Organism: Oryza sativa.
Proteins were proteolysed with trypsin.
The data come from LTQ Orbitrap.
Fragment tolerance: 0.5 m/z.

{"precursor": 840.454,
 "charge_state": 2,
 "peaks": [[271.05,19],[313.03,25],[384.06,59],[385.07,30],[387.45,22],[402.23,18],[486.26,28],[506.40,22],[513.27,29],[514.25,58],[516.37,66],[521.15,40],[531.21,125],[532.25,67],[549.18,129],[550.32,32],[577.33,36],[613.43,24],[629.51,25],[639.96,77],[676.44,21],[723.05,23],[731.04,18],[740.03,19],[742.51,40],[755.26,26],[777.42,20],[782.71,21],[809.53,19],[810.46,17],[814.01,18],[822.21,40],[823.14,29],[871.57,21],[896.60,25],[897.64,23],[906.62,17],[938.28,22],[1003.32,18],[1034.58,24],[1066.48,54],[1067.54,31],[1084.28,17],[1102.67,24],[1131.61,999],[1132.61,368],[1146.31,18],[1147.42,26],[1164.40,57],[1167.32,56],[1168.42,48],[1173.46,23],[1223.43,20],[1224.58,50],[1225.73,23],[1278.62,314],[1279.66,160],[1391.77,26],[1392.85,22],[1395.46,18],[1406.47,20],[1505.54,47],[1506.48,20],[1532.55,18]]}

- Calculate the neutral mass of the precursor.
  The m/z less the proton mass (1.00728), all multiplied by 2, is 1678.893 Da.

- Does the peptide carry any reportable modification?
  No, there is none to report.

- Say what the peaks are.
  516.37 = y4+ | 629.51 = y5+ | 742.51 = y6+ | 871.57 = y7+ | 1131.61 = y9+ | 1278.62 = y10+ | 639.96 = y10++ | 1391.77 = y11+ | 549.18 = b5+ | 938.28 = b8+ | 1164.40 = b10+ | 1505.54 = b13+ | 271.05 = b3-H2O+ | 384.06 = b4-H2O+ | 531.21 = b5-H2O+ | 1147.42 = b10-NH3+ | 521.15 = a5+ | 550.32 = b5+ 13C | 1132.61 = y9+ 13C | 1279.66 = y10+ 13C | 1392.85 = y11+ 13C | 1506.48 = b13+ 13C

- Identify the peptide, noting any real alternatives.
  - SNSLFPYELLEIVR (0.99)

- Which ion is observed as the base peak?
  What appears at m/z 1131.61 is y9+, namely the last 9 residues (PYELLEIVR), charge 1+.

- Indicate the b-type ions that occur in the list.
  b5, b8, b10 and b13.

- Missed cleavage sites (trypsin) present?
  No site was missed.

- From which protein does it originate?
  Cysteine proteinase inhibitor 12 (Os01g0270100, Q0JNR2), residues 183 to 196; number of other genes with the same peptide: 1.